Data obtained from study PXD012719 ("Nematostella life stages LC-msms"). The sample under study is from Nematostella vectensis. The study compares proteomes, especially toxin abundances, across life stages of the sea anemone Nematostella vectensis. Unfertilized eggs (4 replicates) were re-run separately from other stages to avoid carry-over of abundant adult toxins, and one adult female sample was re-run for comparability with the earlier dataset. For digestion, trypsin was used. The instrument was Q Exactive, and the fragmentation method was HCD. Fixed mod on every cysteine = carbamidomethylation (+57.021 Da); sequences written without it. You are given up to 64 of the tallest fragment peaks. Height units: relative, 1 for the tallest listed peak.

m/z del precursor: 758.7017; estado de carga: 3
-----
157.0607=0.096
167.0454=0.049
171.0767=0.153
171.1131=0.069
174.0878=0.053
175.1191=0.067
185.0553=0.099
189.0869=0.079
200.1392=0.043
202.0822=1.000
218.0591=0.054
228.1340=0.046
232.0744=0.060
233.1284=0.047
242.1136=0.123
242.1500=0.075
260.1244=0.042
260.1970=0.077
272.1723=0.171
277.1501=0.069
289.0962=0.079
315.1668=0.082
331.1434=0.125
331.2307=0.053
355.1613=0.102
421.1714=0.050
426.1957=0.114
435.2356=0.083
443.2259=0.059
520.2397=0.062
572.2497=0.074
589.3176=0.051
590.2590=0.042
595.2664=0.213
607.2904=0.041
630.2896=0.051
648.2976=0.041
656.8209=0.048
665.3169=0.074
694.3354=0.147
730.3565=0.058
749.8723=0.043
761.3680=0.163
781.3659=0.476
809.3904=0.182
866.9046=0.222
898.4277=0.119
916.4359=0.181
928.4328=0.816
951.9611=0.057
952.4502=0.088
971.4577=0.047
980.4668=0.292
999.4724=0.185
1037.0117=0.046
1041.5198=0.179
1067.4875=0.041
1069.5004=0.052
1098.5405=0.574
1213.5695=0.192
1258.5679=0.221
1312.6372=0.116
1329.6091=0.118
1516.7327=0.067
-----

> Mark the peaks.
  260.1970 y2 +LK
  331.2307 y3 +A
  589.3176 y5 +EE
  761.3680 y7 +GD
  898.4277 y8 +H
  999.4724 y9 +T
  1098.5405 y10 +V
  1213.5695 y11 +D
  607.2904 y11 2+
  1312.6372 y12 +V
  656.8209 y12 2+
  730.3565 y13 2+ +F
  1516.7327 y14 +G
  809.3904 y15 2+ +T
  866.9046 y16 2+ +D
  916.4359 y17 2+ +V
  951.9611 y18 2+ +A
  980.4668 y19 2+ +G
  1037.0117 y20 2+ +I
  202.0822 b2 +SN
  315.1668 b3 +I
  443.2259 b5 +GA
  971.4577 y19-H2O 2+
  185.0553 b2-NH3
  355.1613 b4-NH3
  426.1957 b5-NH3
  174.0878 a2
  171.1131 internal IG
  200.1392 internal NI-CO
  228.1340 internal NI
  242.1500 internal IGA
  421.1714 internal DTGF

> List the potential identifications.
SNIGAVDTGFVDVTHGDEEALK
Confidence in the match: 99%

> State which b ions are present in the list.
b2, b3 and b5.

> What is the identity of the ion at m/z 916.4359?
The peak at m/z 916.4359 is the ion y17 2+, which here means the last 17 residues (VDTGFVDVTHGDEEALK), charge 2+.

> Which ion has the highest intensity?
m/z 202.0822 is assigned as b2, that is, the first 2 residues (SN), charge 1+.

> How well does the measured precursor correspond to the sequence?
Theory gives m/z 758.7010; the error is then +0.9 ppm.